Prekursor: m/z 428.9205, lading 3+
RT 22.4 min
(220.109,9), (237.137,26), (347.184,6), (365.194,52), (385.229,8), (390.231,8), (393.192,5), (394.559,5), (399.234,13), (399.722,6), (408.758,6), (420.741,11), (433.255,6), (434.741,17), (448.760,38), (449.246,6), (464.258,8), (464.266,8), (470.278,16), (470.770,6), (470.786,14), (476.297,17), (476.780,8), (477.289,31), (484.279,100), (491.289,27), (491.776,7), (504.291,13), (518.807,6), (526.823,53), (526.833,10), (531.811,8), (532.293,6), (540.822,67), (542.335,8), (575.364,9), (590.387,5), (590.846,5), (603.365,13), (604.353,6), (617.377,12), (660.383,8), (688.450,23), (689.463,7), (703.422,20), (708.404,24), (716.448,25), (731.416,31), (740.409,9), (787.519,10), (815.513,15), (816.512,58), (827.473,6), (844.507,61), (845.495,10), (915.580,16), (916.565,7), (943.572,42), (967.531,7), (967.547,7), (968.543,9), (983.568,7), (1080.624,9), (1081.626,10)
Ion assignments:
708.404	y6
237.137	b2 +VH
365.194	b3 +Q
464.258	b4 +V
740.409	b6 +LY
448.760	b7²⁺ +R
967.547	b8 +A
484.279	b8²⁺
1080.624	b9 +L
540.822	b9²⁺
347.184	b3-H2O
531.811	b9-H2O²⁺
433.255	int. LYR
504.291	int. LYRA
1081.626	b9+i
What it could be:
1. VHQVLYRALVS (99%)
Mods: none
Formula: C59H97N17O15
Monoisotopic mass: 1283.7350 Da
Species: Mus musculus

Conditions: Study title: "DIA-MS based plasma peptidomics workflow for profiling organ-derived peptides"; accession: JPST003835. The sample was taken from Mus musculus. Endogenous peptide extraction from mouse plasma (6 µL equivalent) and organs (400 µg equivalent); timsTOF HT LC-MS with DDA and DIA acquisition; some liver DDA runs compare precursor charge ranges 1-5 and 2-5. Recorded for this sample: material: liver; extract: endogenous peptide extract. The experiment did not involve protease digestion of the sample. Run on timsTOF HT.